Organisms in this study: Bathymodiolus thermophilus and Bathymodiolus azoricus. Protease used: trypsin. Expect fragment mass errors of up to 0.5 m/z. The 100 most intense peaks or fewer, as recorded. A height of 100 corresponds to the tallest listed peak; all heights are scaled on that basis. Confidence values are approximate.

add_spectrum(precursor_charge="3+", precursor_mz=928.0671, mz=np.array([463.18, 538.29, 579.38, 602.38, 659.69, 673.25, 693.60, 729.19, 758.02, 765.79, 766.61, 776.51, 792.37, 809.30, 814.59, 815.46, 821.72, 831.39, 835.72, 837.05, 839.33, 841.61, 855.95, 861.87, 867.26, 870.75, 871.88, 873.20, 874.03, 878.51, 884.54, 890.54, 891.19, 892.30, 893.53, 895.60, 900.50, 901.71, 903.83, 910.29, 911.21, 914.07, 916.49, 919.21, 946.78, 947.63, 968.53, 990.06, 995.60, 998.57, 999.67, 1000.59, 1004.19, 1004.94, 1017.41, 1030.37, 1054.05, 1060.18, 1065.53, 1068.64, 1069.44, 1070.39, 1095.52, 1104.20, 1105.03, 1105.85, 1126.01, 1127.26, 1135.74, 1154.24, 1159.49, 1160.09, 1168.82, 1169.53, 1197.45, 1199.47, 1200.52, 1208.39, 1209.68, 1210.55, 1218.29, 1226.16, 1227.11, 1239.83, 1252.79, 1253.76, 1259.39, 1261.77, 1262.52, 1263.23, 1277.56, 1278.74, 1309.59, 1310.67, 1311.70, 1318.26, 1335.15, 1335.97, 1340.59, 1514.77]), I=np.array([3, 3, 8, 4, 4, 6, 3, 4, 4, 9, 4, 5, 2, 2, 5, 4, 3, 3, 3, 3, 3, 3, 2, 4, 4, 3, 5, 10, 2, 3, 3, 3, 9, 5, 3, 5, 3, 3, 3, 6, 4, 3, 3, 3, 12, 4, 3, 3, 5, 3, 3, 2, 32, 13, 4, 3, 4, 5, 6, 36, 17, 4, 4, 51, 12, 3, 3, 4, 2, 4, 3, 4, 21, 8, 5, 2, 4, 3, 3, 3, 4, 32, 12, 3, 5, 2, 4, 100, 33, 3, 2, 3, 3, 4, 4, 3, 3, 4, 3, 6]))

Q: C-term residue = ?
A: Arginine, symbol R.

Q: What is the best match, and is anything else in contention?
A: IFADEAEDFDVGEFGATHYYNESR
How sure: 99%

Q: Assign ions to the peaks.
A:
y22^2	1261.77
y19^2	1104.20
y18^2	1068.64
y21^2	1226.16
y17^2	1004.19
y20^2	1168.82
y16^2	946.78
y15^2 or b8-H2O	873.20
y13^2	765.79
b8	891.19
y10	1197.45
b8 13C	892.30
y6	831.39
b12	1309.59

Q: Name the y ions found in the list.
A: y6, y10, y13, y16, y17, y18, y19, y20, y21 and y22.